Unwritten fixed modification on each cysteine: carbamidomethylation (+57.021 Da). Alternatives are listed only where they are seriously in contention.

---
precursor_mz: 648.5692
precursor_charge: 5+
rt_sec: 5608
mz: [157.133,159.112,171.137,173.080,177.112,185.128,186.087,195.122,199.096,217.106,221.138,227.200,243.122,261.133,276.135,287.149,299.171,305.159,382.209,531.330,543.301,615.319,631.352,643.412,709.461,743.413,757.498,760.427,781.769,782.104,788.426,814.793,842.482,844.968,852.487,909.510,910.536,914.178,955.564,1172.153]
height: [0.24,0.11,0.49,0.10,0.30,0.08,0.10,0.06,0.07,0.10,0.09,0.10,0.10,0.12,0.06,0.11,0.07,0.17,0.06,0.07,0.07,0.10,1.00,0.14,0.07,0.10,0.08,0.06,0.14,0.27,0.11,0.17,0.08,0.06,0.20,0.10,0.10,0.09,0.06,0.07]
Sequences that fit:
1) ALQSVGQIVGEVLKQLTEDKFIVKATNGPR (90%)
Chemical formula: C144H244N40O44
Monoisotopic mass: 3237.8085 Da
Backbone bonds with an ion: 11 of 29
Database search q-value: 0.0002
Order not fixed by the main ion series: A1-L2, Q3-V5, G6-Q7, G10-Q15, T17-F21, A25-R30
Annotation:
- 157.133: a2
- 185.128: b2
- 299.171: GQI internal
- 382.209: b4-H2O
- 543.301: y10-NH3++
- 615.319: y6
- 743.413: y7
- 781.769: y21+++
- 782.104: y21+++ isotope
- 788.426: y14++
- 814.793: y22+++
- 842.482: y8
- 844.968: y15++
- 852.487: y23+++
- 914.178: y25+++
- 955.564: y9
- 1172.153: y21++

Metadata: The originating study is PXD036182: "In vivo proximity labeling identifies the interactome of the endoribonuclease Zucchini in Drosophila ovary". The sample was taken from Drosophila melanogaster. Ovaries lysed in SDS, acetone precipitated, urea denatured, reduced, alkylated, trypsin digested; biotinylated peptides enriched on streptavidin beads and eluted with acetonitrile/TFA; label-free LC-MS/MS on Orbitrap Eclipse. Conditions of this sample: material: ovary; extract: streptavidin-enriched biotinylated peptides. Proteins were digested with trypsin. Acquired on Orbitrap Eclipse with HCD.